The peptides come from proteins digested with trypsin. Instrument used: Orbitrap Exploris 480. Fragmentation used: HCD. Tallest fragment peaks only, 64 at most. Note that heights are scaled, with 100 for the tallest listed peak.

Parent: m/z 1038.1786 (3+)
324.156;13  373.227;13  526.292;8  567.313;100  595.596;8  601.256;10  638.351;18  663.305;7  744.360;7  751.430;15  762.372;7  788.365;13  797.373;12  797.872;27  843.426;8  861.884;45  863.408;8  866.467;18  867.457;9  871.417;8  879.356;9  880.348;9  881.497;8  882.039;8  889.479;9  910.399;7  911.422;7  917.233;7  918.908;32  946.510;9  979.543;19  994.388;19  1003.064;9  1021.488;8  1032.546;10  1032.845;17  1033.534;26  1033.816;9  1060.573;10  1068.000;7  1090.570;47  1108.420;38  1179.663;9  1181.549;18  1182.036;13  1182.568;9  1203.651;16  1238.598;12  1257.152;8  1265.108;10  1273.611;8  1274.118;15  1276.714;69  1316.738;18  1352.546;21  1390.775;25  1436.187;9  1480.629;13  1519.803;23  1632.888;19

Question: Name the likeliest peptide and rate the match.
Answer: PPAGYDYDDNPFKLENPSILDIAPPEPK [firm]

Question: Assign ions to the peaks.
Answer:
567.313: y5
638.351: y6
751.430: y7
866.467: y8
979.543: y9
1179.663: y11
1276.714: y12
1390.775: y13
1519.803: y14
1632.888: y15
1003.064: y18++
601.256: b6
879.356: b8
994.388: b9
1108.420: b10
1352.546: b12
1480.629: b13
797.373: b14++
861.884: b15++
918.908: b16++
1181.549: b21++
1273.611: b23++
788.365: b14-H2O++
910.399: b16-NH3++
1265.108: b23-NH3++
324.156: internal-PPE
1274.118: b23++ isotope

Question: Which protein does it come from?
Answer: ATPase AAA-type core domain-containing protein (MXAN_2986, Q1D828), residues 3 to 30.